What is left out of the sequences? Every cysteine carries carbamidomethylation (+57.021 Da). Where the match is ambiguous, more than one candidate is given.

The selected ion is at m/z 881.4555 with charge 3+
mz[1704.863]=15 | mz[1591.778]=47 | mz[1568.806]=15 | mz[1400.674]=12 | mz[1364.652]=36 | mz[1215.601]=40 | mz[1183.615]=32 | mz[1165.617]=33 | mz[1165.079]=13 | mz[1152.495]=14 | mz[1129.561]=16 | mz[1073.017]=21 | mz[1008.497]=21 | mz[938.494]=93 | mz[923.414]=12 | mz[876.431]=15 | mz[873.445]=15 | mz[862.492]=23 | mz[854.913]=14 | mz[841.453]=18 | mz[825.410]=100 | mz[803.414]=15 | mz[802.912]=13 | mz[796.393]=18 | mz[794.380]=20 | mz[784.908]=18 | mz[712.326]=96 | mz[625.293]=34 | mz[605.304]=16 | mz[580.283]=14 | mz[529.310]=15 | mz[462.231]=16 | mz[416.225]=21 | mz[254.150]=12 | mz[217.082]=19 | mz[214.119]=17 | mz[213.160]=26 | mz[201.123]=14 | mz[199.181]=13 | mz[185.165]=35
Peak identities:
825.410 → y7
712.326 → y6
938.494 → y8
1591.778 → b15
1215.601 → y22++
1364.652 → b12
185.165 → a2
625.293 → y5
1165.617 → y11
213.160 → b2
1073.017 → y19++
1008.497 → y18++
796.393 → b15++
1129.561 → y20++
462.231 → y4
1704.863 → b16
201.123 → int VT
1165.079 → y21++
Candidates, best first: {"LVTALEGMRDYDLGGILISYSAER": "99%"}
Mods: none
Molecular formula: C116H188N30O38S
Theoretical neutral mass: 2641.3422 Da
Bond coverage: 13 of 23
Protein: ABC transporter permease (H16_B0061, Q0K557)
Position in protein: 335-358
Organism: Cupriavidus necator
Precursor neutral mass: 2641.345 Da
Residues whose order the peaks leave open: L1-V2, G7-D12, S21-R24

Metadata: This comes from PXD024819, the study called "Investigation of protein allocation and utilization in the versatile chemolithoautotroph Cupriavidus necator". Organism of origin: Cupriavidus necator H16. The sample: strain: H16 (DSM 428); genome: GCA_000009285.2; material: whole cells; setting: chemostat steady state; medium: minimal medium, ammonium limitation (fructose carbon source); dilution rate: 0.20 per hour. The proteins underwent trypsin digestion. Data were collected with HCD fragmentation on Q Exactive HF.